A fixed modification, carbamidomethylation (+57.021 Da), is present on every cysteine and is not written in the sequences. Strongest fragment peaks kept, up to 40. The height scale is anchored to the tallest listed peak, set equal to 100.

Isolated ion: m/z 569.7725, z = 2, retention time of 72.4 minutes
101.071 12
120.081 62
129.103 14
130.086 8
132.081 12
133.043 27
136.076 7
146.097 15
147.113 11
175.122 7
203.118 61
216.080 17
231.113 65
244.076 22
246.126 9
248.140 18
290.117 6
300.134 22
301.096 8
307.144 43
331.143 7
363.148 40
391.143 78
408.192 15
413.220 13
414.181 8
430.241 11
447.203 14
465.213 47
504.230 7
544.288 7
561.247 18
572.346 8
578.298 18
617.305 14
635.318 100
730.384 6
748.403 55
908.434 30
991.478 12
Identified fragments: y1 +K = 147.11 | y2 +C = 307.14 | y3 +T = 408.19 | y4 +G = 465.21 | y5 +L = 578.30 | y6 +G = 635.32 | y7 +L = 748.40 | y8 +C = 908.43 | b2 +[+26.0157]-FG = 231.11 | b3 +C = 391.14 | b4 +L = 504.23 | b5 +G = 561.25 | y1-H2O = 129.10 | y1-NH3 = 130.09 | y2-NH3 = 290.12 | y4-H2O = 447.20 | y6-H2O = 617.31 | a1 = 146.10 | a2 = 203.12 | a3 = 363.15 | internal GCL = 331.14 | imm(F) = 120.08 | imm(C(cam)) = 133.04
Putative IDs:
1. [+26.0157]-FGCLGLGTCK	85%
2. other	15%
Modified residues: an acetaldehyde adduct on the N-terminus | Calculated monoisotopic mass: 1137.5311 Da | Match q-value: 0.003 | Taxon: Clostridioides difficile | Measured neutral mass: 1137.530 Da | Stretches of unproven order: F1-G2

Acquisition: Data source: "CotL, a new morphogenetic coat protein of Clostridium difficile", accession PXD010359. Species sampled: Clostridioides difficile 630. Sample details: strain: 630; material: spores; extract: total spore proteins, urea 8 M. Proteins were digested with trypsin. Instrument: Q Exactive HF; fragmentation: HCD.